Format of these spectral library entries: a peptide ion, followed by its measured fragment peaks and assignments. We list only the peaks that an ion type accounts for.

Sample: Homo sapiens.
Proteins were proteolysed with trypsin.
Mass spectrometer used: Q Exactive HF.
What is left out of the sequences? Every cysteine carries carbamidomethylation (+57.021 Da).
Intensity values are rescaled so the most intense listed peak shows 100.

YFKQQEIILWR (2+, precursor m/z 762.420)
120.082 <20> imm. F
136.076 <92> imm. Y
159.093 <15> imm. W
283.143 <33> a2+
474.286 <19> y3+
607.356 <27> y9++
829.491 <25> y6+
957.547 <100> y7+
1068.591 <23> y8-NH3+
1085.602 <86> y8+
1213.700 <22> y9+
Match confidence: 0.99

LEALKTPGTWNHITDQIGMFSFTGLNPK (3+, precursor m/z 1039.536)
110.072 <32> imm. H
129.102 <49> y1-H2O+
147.113 <6> y1+
215.140 <23> a2+
242.186 <6> internal LK
243.134 <54> b2+
244.165 <42> y2+
314.171 <100> b3+
341.183 <6> y3-NH3+
358.208 <13> y3+
399.263 <9> a4+
427.257 <12> b4+
528.317 <7> y5+
629.358 <7> y6+
656.402 <24> b6+
674.854 <13> b12++
863.457 <8> y8+
1010.531 <7> y9+
1198.579 <31> y11+
1231.098 <7> y22++
1311.677 <8> y12+
1655.794 <12> y15+
Match confidence: 0.99

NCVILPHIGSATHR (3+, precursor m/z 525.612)
110.072 <23> imm. H
133.043 <6> imm. C(cam)
175.120 <18> y1+
185.165 <14> internal VI-CO
199.181 <12> internal IL-CO
207.125 <5> internal PH-CO
213.160 <14> internal VI
223.155 <10> internal HI-CO
227.176 <3> internal IL
232.111 <13> internal CV-CO
235.119 <62> internal PH
247.086 <5> a2+
251.150 <5> internal HI
258.055 <10> b2-NH3+
260.107 <6> internal CV
275.081 <33> b2+
348.204 <7> internal LPH
374.148 <11> b3+
413.229 <3> y3+
439.733 <58> y8++
479.253 <10> y9-H2O++
484.260 <4> y4+
488.260 <100> y9++
544.800 <15> y10++
571.301 <4> y5+
601.345 <6> y11++
628.316 <82> y6+
650.874 <6> y12++
741.401 <64> y7+
878.452 <13> y8+
975.509 <39> y9+
Match confidence: 0.99